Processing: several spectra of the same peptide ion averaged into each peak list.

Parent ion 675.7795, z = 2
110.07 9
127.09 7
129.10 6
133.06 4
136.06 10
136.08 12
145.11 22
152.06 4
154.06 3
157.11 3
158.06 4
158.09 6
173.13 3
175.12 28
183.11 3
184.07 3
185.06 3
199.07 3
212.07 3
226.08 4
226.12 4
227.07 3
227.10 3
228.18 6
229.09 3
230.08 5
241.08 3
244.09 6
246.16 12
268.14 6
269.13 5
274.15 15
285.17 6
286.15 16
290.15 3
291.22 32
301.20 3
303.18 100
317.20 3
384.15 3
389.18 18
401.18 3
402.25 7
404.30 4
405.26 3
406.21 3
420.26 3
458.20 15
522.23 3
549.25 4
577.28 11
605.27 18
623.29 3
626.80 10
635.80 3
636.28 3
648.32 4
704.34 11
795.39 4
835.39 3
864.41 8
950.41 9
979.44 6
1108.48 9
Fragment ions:
175.12 y1 +R
303.18 y2 +Q
549.25 y4 +MD
648.32 y5 +V
795.39 y6 +F
274.15 b1 +[iTRAQ4plex]-E
389.18 b2 +D
157.11 y1-18
158.09 y1-17
285.17 y2-18
286.15 y2-17
401.18 y3-17
864.41 y7-98
979.44 y8-98
458.20 b3-98
605.27 b4-98
704.34 b5-98
835.39 b6-98
950.41 b7-98
246.16 a1
626.80 p-98(2+)
244.09 internal DQ
145.11 cleaved tag
Proposed sequence: [iTRAQ4plex]-EDS[Phospho]FVMDQR (confidence 0.99)
Formula: C50[13C]3H84N14[15N]O22PS | Backbone bonds with an ion: 7 of 8

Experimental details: The sample under study is from Plasmodium falciparum. The method of fragmentation was HCD.